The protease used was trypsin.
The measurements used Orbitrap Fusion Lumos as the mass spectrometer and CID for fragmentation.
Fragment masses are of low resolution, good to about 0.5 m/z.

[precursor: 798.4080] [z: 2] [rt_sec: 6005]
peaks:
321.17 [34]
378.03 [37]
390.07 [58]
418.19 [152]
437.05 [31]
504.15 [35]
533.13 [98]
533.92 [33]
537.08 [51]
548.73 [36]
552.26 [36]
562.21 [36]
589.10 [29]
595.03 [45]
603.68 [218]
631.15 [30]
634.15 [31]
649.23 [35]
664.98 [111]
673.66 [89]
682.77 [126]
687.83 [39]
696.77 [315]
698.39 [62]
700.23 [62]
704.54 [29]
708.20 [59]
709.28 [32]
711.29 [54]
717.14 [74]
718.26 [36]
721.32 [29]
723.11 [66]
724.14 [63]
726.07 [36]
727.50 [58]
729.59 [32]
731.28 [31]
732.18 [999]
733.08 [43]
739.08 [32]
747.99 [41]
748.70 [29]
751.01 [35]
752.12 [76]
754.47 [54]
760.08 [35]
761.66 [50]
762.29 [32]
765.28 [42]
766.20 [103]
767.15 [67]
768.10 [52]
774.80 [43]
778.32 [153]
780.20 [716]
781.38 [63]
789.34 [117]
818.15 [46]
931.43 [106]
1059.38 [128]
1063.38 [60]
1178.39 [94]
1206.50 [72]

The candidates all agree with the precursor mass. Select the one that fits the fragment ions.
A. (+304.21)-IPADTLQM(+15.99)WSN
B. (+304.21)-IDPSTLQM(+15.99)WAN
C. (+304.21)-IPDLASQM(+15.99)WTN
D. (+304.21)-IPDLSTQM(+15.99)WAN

The answer is (+304.21)-IDPSTLQM(+15.99)WAN, option B.

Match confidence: 0.99
Peak annotations:
  778.32 y6
  418.19 b1
  1059.38 b7
  789.34 precursor-18^2+
  664.98 y5
  931.43 b6
  533.13 b2
  1178.39 y10
  1206.50 b8
  1063.38 y9
  390.07 y3
  537.08 y4